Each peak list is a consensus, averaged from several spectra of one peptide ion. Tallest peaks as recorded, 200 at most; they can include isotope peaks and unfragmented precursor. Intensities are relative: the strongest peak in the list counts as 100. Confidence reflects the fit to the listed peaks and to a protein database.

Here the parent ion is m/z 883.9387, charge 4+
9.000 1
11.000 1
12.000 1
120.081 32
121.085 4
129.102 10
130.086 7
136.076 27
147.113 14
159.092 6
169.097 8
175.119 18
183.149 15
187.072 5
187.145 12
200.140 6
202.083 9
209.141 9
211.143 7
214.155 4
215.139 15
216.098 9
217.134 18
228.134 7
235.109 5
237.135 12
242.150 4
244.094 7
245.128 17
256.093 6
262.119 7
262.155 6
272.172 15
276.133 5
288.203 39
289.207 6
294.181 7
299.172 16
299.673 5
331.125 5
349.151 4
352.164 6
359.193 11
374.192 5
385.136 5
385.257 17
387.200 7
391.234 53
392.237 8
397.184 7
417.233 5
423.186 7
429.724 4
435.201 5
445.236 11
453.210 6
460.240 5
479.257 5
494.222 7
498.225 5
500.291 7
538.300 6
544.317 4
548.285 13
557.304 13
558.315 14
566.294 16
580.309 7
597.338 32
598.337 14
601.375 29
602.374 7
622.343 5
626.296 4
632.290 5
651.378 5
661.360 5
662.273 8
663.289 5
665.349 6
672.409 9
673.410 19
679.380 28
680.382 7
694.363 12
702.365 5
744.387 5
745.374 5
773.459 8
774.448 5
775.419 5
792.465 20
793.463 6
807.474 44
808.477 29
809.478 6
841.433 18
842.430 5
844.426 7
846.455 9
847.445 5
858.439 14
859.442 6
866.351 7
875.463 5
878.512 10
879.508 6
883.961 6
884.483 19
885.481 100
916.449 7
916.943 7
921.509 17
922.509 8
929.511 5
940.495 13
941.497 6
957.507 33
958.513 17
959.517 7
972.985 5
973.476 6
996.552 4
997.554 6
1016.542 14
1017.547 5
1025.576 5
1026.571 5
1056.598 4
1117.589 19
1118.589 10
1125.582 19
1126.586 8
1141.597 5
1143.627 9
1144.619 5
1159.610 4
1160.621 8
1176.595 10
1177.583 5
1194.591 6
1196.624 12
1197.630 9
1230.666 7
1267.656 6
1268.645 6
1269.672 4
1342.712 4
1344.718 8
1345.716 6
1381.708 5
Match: GLHHIWNVPFQMQIGEYTNAAGQVFHGDIPR (confidence 99%)
PTMs: none | Chemical formula: C161H234N46O43S | Monoisotopic mass: 3531.7259 Da | Intensity explained: 27% | Cleavages seen: 18 of 30 | Residues the ladder does not order: G1-H4, W6-N7, P9-Q11, M12-Q13, G15-T18, G22-Q23, G27-D28
Fragment annotation:
957.507  b8+
120.081  F immonium
136.076  Y immonium
1125.582  y10+
175.119  y1+
841.433  y7+
385.257  y3+
958.513  b8+ isotope
299.172  internal QIG
272.172  y2+
558.315  b5+
858.439  b7+
557.304  y5+
940.495  y8+
694.363  y6+
1196.624  y11+
445.236  b4+
1197.630  y11+ isotope
1126.586  y10+ isotope
916.449  y17++
916.943  y17++ isotope
959.517  b8+ 2nd isotope
859.442  b7+ isotope
1267.656  y12+
665.349  b11++
159.092  W immonium
941.497  y8+ isotope
1268.645  y12+ isotope
973.476  y18++ isotope
929.511  a8+
632.290  internal PFQMQ
417.233  a4+
1381.708  y13+
479.257  b8++
745.374  internal PFQMQI
972.985  y18++
842.430  y7+ isotope
121.085  F immonium isotope
429.724  b7++

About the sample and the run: The origin of the sample is Escherichia coli. Note that fragmentation was by HCD.